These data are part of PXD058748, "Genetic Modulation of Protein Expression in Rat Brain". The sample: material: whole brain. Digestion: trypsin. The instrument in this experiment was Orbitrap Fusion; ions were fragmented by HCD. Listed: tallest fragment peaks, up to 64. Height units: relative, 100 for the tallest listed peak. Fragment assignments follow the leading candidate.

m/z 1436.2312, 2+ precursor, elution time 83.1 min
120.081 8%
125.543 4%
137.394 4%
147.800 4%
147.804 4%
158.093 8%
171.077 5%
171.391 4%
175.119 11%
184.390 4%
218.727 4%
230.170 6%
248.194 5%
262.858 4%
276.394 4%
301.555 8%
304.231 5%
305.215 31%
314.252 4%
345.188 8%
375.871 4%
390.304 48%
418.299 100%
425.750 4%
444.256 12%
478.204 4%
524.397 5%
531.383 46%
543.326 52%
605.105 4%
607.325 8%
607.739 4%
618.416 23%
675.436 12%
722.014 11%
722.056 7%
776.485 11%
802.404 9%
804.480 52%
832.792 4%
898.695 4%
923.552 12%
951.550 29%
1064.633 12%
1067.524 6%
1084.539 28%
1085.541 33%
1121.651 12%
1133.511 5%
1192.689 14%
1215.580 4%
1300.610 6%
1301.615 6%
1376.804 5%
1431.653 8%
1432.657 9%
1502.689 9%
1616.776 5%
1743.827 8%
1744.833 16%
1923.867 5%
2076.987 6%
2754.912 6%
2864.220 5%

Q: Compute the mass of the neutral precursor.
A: The value is 2870.448 Da, the product of (m/z − 1.00728) and 2.

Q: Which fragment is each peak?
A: 175.119 (y1), 607.325 (y5), 418.299 (b1), 531.383 (b2), 618.416 (b3), 675.436 (b4), 804.480 (b5), 951.550 (b6), 1064.633 (b7), 1121.651 (b8), 1192.689 (b9), 1376.804 (b11), 158.093 (y1-NH3), 345.188 (y3-CH4SO), 444.256 (y4-CH4SO), 543.326 (y5-CH4SO), 802.404 (y8-CH4SO), 1084.539 (y11-CH4SO), 1300.610 (y13-CH4SO), 1431.653 (y14-CH4SO), 1502.689 (y15-CH4SO), 1743.827 (y18-CH4SO), 390.304 (a1), 776.485 (a5), 923.552 (a6), 120.081 (imm(F)), 305.215 (cleaved tag), 1085.541 (y11-CH4SO M+1), 1301.615 (y13-CH4SO M+1), 1432.657 (y14-CH4SO M+1), 1744.833 (y18-CH4SO M+1)

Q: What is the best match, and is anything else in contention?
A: [+304.2071]-LISGEFIGALAMSEPNAGSDVVSM[+15.9949]R 0.90; alternatively [+304.2071]-LISGEFIGALAM[+15.9949]SEPNAGSDVVSMR 0.05
The peaks do not settle the modification site.

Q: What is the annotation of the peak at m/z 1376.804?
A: The signal at m/z 1376.804 corresponds to b11, namely the first 11 residues (LISGEFIGALA), charge 1+.